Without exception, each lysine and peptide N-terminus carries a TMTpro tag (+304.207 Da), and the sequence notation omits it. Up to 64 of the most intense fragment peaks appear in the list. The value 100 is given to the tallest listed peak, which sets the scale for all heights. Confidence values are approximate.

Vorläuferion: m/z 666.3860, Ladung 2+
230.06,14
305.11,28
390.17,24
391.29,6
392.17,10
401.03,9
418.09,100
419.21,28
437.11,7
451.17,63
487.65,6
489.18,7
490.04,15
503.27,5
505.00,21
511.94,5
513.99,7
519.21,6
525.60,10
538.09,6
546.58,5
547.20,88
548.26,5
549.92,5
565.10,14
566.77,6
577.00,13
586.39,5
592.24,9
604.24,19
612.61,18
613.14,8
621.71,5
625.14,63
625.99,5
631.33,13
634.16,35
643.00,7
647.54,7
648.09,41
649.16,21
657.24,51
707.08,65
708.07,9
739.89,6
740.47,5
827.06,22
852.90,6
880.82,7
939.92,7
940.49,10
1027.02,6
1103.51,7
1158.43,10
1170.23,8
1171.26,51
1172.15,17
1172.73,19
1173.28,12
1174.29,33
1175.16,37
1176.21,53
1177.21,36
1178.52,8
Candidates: {"SLSDSSK": "confident, 99%"}
PTMs: only the fixed ones; Elemental formula: C44[13C]14H100N10[15N]4O20; Monoisotopic mass: 1330.7589 Da; Observed mass: 1330.757 Da
Fragment annotation:
230.06,14 (?)
305.11,28 (?)
390.17,24 (?)
391.29,6 (?)
392.17,10 (b1)
401.03,9 (?)
418.09,100 (?)
419.21,28 (?)
437.11,7 (?)
451.17,63 (y1)
487.65,6 (?)
489.18,7 (?)
490.04,15 (?)
503.27,5 (?)
505.00,21 (b2)
511.94,5 (?)
513.99,7 (?)
519.21,6 (?)
525.60,10 (?)
538.09,6 (y2)
546.58,5 (?)
547.20,88 (?)
548.26,5 (?)
549.92,5 (?)
565.10,14 (?)
566.77,6 (?)
577.00,13 (?)
586.39,5 (?)
592.24,9 (b3)
604.24,19 (?)
612.61,18 (?)
613.14,8 (?)
621.71,5 (?)
625.14,63 (y3)
625.99,5 (y3+i)
631.33,13 (?)
634.16,35 (?)
643.00,7 (?)
647.54,7 (?)
648.09,41 (?)
649.16,21 (?)
657.24,51 (prec-18^2)
707.08,65 (b4)
708.07,9 (b4+i)
739.89,6 (?)
740.47,5 (?)
827.06,22 (y5)
852.90,6 (?)
880.82,7 (?)
939.92,7 (?)
940.49,10 (y6)
1027.02,6 (?)
1103.51,7 (?)
1158.43,10 (?)
1170.23,8 (?)
1171.26,51 (?)
1172.15,17 (?)
1172.73,19 (?)
1173.28,12 (?)
1174.29,33 (?)
1175.16,37 (?)
1176.21,53 (?)
1177.21,36 (?)
1178.52,8 (?)

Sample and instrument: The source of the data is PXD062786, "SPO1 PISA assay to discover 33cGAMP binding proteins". The sample is from Bacillus phage SPO1. Sample details: material: phage-infected cell lysate; extract: soluble protein after heat treatment (PISA); multiplexed conditions: buffer control, 3′3′-cGAMP 200 µM, 3′3′-cGG 200 µM; heat gradient 48–58 °C. Proteins were subjected to digestion with trypsin. The measurements used Orbitrap Eclipse as the mass spectrometer and CID for fragmentation. Low-resolution MS/MS; allow 0.5 m/z on fragment masses.